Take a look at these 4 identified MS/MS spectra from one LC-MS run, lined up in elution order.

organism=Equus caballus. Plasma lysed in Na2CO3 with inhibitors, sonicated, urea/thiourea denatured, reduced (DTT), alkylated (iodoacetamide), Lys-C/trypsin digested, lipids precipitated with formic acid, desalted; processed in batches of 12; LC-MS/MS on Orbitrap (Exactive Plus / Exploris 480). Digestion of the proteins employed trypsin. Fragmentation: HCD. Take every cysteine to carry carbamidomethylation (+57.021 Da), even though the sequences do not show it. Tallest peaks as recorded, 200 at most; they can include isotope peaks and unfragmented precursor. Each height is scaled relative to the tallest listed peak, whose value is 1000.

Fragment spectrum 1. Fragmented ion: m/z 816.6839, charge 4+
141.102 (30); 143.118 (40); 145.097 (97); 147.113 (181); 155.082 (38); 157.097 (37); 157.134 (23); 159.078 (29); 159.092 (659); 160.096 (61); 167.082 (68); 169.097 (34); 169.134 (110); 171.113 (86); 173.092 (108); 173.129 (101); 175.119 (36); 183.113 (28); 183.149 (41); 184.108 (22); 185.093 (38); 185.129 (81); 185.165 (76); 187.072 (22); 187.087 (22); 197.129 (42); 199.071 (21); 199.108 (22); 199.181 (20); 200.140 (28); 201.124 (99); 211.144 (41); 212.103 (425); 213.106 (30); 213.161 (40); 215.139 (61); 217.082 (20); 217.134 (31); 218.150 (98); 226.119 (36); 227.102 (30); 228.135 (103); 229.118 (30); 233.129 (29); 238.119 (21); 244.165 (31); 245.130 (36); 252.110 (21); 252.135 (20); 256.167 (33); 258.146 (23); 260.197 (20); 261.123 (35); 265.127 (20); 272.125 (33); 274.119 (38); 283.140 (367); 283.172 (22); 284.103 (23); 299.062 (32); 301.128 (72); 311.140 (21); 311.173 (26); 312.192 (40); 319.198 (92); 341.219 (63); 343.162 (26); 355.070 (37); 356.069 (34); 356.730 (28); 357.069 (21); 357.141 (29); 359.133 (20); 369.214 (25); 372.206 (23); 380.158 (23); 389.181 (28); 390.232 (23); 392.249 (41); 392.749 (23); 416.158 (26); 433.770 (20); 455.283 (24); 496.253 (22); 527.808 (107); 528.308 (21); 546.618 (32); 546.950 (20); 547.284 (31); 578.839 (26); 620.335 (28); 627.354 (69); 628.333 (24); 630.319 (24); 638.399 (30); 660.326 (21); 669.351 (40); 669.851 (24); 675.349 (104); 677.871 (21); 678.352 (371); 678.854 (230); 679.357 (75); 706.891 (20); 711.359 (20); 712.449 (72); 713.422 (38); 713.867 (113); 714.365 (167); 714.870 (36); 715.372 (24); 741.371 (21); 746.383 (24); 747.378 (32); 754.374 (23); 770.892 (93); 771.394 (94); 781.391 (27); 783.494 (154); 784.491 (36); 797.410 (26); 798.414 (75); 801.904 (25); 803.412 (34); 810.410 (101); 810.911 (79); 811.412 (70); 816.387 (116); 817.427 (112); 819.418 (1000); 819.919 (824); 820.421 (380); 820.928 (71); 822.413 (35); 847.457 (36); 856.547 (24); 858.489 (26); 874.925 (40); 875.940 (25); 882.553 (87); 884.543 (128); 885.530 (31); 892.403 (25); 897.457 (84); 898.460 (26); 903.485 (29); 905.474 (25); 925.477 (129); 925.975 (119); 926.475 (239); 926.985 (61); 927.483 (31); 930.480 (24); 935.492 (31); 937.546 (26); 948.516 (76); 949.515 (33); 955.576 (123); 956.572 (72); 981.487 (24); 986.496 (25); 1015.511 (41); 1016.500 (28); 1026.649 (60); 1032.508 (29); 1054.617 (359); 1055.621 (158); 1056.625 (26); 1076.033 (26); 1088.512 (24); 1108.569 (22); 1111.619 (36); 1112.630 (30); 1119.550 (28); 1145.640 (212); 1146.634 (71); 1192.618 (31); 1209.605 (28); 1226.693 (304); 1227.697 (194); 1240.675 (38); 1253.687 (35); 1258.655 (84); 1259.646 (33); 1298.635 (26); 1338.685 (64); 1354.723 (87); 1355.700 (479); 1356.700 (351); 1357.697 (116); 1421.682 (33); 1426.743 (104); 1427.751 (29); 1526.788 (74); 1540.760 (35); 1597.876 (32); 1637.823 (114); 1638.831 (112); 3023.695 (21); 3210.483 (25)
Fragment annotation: 141.102: internal AP-CO, 143.118: internal VA-CO, 145.097: a2, 147.113: y1, 155.082: b2-H2O, 157.097: internal VG, 159.092: immonium W, 160.096: immonium W M+1, 169.097: internal AP, 169.134: internal PV-CO, 171.113: internal VA, 173.092: b2, 184.108: internal PN-CO, 185.165: internal VL-CO, 197.129: internal PV, 199.108: internal TP, 200.140: y2-H2O, 201.124: y2-NH3, 212.103: internal PN, 213.106: internal PN M+1, 213.161: internal VL, 217.134: internal PF-CO, 218.150: y2, 228.135: internal AVG, 245.130: internal PF, 252.135: b3-H2O, 272.125: internal VGD, 283.140: internal PNA, 301.128: internal WGG, 311.140: internal FY, 311.173: internal VPN, 319.198: y3, 341.219: a4, 343.162: internal AVGD, 359.133: internal GDW, 369.214: b4, 390.232: y4, 416.158: internal GDWG, 433.770: b8-H2O^2, 546.618: y15^3, 546.950: y15^3 M+1, 547.284: y10-H2O^2, 620.335: y6, 638.399: b6, 669.351: y12-H2O^2, 669.851: y12-H2O^2 M+1, 678.352: y12^2, 678.854: y12^2 M+1, 679.357: y12^2 M+2, 706.891: b13^2, 712.449: internal PVLRFV, 713.867: y13^2, 714.365: y13^2 M+1, 714.870: y13^2 M+2, 715.372: y13^2 M+3, 770.892: y14^2, 771.394: y14^2 M+1, 810.410: y15-H2O^2, 810.911: y15-H2O^2 M+1, 811.412: y15-H2O^2 M+2, 819.418: y15^2, 819.919: y15^2 M+1, 820.421: y15^2 M+2, 820.928: y15^2 M+3, 847.457: y8, 884.543: b8, 897.457: y17^2, 937.546: b9-H2O, 948.516: y9, 949.515: y9 M+1, 955.576: b9, 956.572: b9 M+1, 1226.693: b12, 1227.697: b12 M+1, 1258.655: y11, 1338.685: y12-NH3, 1355.700: y12, 1356.700: y12 M+1, 1357.697: y12 M+2, 1426.743: y13, 1427.751: y13 M+1, 1526.788: b15, 1540.760: y14, 1637.823: y15, 1638.831: y15 M+1
Suggested sequence: ATPVLRFVAVGDWGGVPNAPFYTARETATAK selected as M+1
Assignment confidence: high, 99%
Also possible: nothing close
Intensity explained: 66%; Cleavages seen: 21 of 30

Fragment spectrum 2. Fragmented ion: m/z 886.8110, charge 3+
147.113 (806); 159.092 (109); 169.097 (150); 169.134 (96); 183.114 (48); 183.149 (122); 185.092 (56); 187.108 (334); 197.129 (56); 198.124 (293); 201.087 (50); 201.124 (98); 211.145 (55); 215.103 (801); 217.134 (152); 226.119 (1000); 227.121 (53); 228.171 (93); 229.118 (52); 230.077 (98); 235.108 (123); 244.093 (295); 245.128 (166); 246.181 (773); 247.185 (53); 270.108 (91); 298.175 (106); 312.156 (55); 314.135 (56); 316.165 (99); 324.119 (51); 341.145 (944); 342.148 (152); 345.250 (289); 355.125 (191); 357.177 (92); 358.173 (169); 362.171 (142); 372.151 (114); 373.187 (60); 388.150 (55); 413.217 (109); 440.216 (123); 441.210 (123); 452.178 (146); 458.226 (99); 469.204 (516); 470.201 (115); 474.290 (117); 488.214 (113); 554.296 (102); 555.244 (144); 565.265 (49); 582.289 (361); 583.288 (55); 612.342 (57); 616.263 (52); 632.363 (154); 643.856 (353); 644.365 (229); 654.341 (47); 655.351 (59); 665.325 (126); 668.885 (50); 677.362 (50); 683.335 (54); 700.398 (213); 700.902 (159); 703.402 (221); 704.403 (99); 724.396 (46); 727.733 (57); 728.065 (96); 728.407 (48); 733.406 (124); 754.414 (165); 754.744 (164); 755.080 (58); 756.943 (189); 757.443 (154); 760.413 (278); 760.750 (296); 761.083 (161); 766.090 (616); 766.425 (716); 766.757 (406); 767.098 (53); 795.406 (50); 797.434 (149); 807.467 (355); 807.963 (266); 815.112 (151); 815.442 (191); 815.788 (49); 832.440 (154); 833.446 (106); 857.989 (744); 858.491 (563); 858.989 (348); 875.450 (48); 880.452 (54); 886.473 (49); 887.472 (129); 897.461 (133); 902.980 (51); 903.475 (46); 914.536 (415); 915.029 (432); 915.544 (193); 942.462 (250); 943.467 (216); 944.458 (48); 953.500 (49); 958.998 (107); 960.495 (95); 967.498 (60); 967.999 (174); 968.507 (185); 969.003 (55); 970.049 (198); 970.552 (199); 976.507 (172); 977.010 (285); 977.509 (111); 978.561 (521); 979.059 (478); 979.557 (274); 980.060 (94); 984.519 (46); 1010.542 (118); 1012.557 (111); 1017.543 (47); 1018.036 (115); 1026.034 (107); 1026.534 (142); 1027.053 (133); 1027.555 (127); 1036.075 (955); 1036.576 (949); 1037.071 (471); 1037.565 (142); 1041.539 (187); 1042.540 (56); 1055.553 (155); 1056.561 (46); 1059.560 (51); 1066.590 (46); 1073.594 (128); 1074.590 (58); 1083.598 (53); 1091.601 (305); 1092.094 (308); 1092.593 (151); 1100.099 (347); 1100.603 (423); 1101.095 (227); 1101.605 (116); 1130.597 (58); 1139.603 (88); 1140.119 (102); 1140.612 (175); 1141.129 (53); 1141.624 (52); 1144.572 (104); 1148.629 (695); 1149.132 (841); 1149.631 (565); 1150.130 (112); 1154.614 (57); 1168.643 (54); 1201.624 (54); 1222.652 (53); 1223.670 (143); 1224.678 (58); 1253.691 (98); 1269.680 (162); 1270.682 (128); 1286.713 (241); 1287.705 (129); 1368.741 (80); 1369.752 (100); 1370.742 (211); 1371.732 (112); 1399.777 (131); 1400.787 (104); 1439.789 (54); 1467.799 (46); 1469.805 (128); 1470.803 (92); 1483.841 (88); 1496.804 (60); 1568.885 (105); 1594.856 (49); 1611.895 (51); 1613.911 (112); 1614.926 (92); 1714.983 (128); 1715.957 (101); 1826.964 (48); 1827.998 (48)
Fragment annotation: 147.113: y1, 187.108: a2, 198.124: internal PQ-CO, 201.087: internal EA, 201.124: internal EV-CO, 215.103: b2, 217.134: internal FP-CO, 226.119: internal PQ, 227.121: internal PQ M+1, 228.171: y2-H2O, 229.118: internal EV, 244.093: internal QD, 245.128: internal FP, 246.181: y2, 247.185: y2 M+1, 341.145: internal PQD, 342.148: internal PQD M+1, 345.250: y3, 357.177: internal DQL, 362.171: b3, 372.151: internal QDQ, 373.187: internal FPQ, 441.210: b4-H2O, 458.226: internal DQLT, 469.204: internal PQDQ, 474.290: y4, 488.214: internal DFPQ, 582.289: internal PQDQL, 583.288: internal PQDQL M+1, 632.363: y6, 643.856: y12^2, 683.335: internal PQDQLT, 700.398: y13^2, 700.902: y13^2 M+1, 703.402: y7, 704.403: y7 M+1, 756.943: y14^2, 757.443: y14^2 M+1, 766.090: y21^3, 766.425: y21^3 M+1, 766.757: y21^3 M+2, 767.098: y21^3 M+3, 807.467: y15^2, 807.963: y15^2 M+1, 815.112: y22^3, 815.442: y22^3 M+1, 832.440: y8, 833.446: y8 M+1, 857.989: y16^2, 858.491: y16^2 M+1, 858.989: y16^2 M+2, 886.473: prec^3, 914.536: y17^2, 960.495: y9, 970.049: y18-NH3^2, 970.552: y18-NH3^2 M+1, 978.561: y18^2, 979.059: y18^2 M+1, 979.557: y18^2 M+2, 980.060: y18^2 M+3, 1036.075: y19^2, 1036.576: y19^2 M+1, 1037.071: y19^2 M+2, 1037.565: y19^2 M+3, 1073.594: y10, 1074.590: y10 M+1, 1091.601: y20-NH3^2, 1092.094: y20-NH3^2 M+1, 1092.593: y20-NH3^2 M+2, 1100.099: y20^2, 1100.603: y20^2 M+1, 1140.119: y21-NH3^2, 1140.612: y21-NH3^2 M+1, 1148.629: y21^2, 1149.132: y21^2 M+1, 1149.631: y21^2 M+2, 1150.130: y21^2 M+3, 1269.680: y12-NH3, 1270.682: y12-NH3 M+1, 1286.713: y12, 1399.777: y13, 1400.787: y13 M+1, 1613.911: y15, 1614.926: y15 M+1, 1714.983: y16
Suggested sequence: VDFPQDQLTTLIGRIQEAGTEVVK selected as M+1
Assignment confidence: high, 99%
Also possible: nothing close
Intensity explained: 67%; Cleavages seen: 20 of 23

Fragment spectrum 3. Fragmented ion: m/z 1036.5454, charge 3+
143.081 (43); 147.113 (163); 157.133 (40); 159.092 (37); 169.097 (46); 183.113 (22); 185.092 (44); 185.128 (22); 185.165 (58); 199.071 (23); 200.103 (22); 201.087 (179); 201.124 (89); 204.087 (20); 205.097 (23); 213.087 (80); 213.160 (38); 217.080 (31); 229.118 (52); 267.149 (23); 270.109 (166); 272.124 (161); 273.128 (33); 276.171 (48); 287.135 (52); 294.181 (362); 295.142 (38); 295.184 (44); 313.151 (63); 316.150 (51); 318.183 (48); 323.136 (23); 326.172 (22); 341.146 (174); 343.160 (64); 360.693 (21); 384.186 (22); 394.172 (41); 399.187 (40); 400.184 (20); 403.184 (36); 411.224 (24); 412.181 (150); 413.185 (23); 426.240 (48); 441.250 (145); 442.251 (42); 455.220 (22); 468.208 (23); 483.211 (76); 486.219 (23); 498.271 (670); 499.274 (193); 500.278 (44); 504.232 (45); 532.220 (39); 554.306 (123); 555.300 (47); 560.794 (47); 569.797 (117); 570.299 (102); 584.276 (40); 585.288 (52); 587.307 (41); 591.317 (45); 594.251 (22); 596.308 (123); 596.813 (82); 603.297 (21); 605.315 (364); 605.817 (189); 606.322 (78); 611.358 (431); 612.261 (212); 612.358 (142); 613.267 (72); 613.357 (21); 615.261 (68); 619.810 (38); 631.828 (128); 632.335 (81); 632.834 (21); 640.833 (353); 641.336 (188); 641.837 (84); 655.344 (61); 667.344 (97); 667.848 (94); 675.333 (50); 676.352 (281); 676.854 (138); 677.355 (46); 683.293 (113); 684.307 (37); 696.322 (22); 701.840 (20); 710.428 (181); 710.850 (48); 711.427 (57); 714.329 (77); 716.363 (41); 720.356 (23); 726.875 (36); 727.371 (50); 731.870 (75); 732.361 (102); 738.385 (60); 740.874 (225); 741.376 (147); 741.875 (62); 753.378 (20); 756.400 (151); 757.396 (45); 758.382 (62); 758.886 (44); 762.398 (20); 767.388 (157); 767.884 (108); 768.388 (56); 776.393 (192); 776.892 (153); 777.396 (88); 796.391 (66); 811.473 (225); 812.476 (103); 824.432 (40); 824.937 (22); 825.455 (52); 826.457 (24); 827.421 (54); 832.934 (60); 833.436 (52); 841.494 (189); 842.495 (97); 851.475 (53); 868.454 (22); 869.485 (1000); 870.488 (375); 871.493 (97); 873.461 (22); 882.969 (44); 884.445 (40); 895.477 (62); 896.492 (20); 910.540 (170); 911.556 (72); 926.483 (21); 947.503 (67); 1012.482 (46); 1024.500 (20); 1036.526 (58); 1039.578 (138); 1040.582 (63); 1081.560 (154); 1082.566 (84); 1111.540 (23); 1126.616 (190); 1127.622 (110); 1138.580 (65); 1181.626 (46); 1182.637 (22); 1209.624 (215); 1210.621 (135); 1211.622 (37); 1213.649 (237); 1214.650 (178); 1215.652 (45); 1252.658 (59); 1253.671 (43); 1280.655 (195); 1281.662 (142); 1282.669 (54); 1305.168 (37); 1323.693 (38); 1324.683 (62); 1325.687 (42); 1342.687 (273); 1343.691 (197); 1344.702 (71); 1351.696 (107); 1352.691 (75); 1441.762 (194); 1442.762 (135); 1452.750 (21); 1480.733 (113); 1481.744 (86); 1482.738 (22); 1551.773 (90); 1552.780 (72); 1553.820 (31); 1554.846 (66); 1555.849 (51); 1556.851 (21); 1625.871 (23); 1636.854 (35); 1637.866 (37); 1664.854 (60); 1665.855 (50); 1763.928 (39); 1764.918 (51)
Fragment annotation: 143.081: internal AA, 147.113: y1, 157.133: internal AL-CO, 169.097: internal PA, 183.113: internal VT-H2O, 185.092: internal PD-CO, 185.128: internal AL, 185.165: internal LV-CO, 199.071: internal ES-H2O, 200.103: internal GAA, 201.087: internal AE, 201.124: internal VT, 205.097: internal GF, 213.087: internal PD, 213.160: internal LV, 217.080: internal ES, 229.118: internal VE, 267.149: internal FF-CO, 270.109: internal PDG, 272.124: internal AAE, 273.128: internal AAE M+1, 276.171: y2-H2O, 294.181: y2, 295.142: internal FF, 295.184: y2 M+1, 316.150: internal VES, 318.183: internal IGF, 326.172: internal LPD, 341.146: internal PDGA, 343.160: internal AAAE, 403.184: internal VESS, 412.181: internal PDGAA, 413.185: internal PDGAA M+1, 426.240: b9-H2O^2, 441.250: y3, 442.251: y3 M+1, 498.271: y4, 499.274: y4 M+1, 500.278: y4 M+2, 554.306: b6, 555.300: y10-NH3^2, 560.794: b12-H2O^2, 569.797: b12^2, 570.299: b12^2 M+1, 596.308: b13-H2O^2, 596.813: b13-H2O^2 M+1, 605.315: b13^2, 605.817: b13^2 M+1, 606.322: b13^2 M+2, 611.358: y5, 612.358: y5 M+1, 613.357: y5 M+2, 631.828: b14-H2O^2, 632.335: b14-H2O^2 M+1, 632.834: b14-H2O^2 M+2, 640.833: b14^2, 641.336: b14^2 M+1, 641.837: b14^2 M+2, 667.344: b15-H2O^2, 667.848: b15-H2O^2 M+1, 676.352: b15^2, 676.854: b15^2 M+1, 677.355: b15^2 M+2, 710.428: y6, 711.427: y6 M+1, 731.870: b16-H2O^2, 732.361: b16-NH3^2, 738.385: b8-H2O, 740.874: b16^2, 741.376: b16^2 M+1, 741.875: b16^2 M+2, 756.400: b8, 767.388: b17-H2O^2, 767.884: b17-H2O^2 M+1, 768.388: b17-H2O^2 M+2, 776.393: b17^2, 776.892: b17^2 M+1, 777.396: b17^2 M+2, 811.473: y7, 812.476: y7 M+1, 832.934: b18^2, 833.436: b18^2 M+1, 841.494: a9, 842.495: a9 M+1, 851.475: b9-H2O, 869.485: b9, 870.488: b9 M+1, 871.493: b9 M+2, 873.461: b19-H2O^2, 910.540: y8, 1039.578: y9, 1040.582: y9 M+1, 1081.560: b11, 1082.566: b11 M+1, 1126.616: y10, 1127.622: y10 M+1, 1138.580: b12, 1181.626: a13, 1182.637: a13 M+1, 1209.624: b13, 1210.621: b13 M+1, 1211.622: b13 M+2, 1213.649: y11, 1214.650: y11 M+1, 1215.652: y11 M+2, 1252.658: a14, 1253.671: a14 M+1, 1280.655: b14, 1281.662: b14 M+1, 1282.669: b14 M+2, 1324.683: y12-H2O, 1325.687: y12-H2O M+1, 1342.687: y12, 1343.691: y12 M+1, 1344.702: y12 M+2, 1351.696: b15, 1352.691: b15 M+1, 1441.762: y13, 1442.762: y13 M+1, 1452.750: a16, 1480.733: b16, 1481.744: b16 M+1, 1482.738: b16 M+2, 1551.773: b17, 1552.780: b17 M+1, 1554.846: y14, 1555.849: y14 M+1, 1556.851: y14 M+2, 1625.871: y15, 1664.854: b18, 1665.855: b18 M+1, 1763.928: b19, 1764.918: b19 M+1
Suggested sequence: RTGPAATTLPDGAAAEALVESSEVTVIGFFK selected as M+2
Assignment confidence: high, 99%
Also possible: nothing close
Intensity explained: 84%; Cleavages seen: 23 of 30

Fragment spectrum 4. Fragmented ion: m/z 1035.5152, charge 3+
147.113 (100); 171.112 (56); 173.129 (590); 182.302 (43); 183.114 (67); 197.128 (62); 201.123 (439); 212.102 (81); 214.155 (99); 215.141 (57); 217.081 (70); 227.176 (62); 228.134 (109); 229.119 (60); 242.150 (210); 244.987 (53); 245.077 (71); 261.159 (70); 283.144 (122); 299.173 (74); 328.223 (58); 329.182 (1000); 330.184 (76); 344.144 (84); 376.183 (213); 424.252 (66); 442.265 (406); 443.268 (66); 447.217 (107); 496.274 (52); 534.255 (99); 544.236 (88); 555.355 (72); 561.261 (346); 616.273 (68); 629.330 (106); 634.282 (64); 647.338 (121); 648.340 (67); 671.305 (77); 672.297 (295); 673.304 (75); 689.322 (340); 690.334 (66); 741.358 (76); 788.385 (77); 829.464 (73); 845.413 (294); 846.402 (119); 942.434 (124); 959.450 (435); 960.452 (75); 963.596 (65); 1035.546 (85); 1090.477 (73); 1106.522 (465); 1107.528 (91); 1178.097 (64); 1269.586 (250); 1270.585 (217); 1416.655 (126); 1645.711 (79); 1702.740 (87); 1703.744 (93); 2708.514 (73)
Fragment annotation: 147.113: y1, 171.112: internal LG, 173.129: a2, 183.114: b2-H2O, 201.123: b2, 214.155: internal QI-CO, 217.081: internal TD, 227.176: internal IL, 228.134: internal VQ, 242.150: internal QI, 261.159: internal FI, 329.182: b3, 330.184: b3 M+1, 376.183: y3, 424.252: b4-H2O, 442.265: b4, 443.268: b4 M+1, 447.217: y4, 544.236: y5-NH3, 555.355: b5, 561.261: y5, 671.305: y6-H2O, 672.297: y6-NH3, 673.304: y6-NH3 M+1, 689.322: y6, 788.385: y7, 845.413: y8, 942.434: y9-NH3, 959.450: y9, 960.452: y9 M+1, 1106.522: y10, 1107.528: y10 M+1, 1269.586: y11, 1270.585: y11 M+1, 1416.655: y12, 1645.711: y14, 1702.740: y15, 1703.744: y15 M+1
Suggested sequence: TVQILGTDFILSLGDNFYFNGVQNANDK selected as M+1
Assignment confidence: high, 98%
Also possible: nothing close
Intensity explained: 79%; Cleavages seen: 17 of 27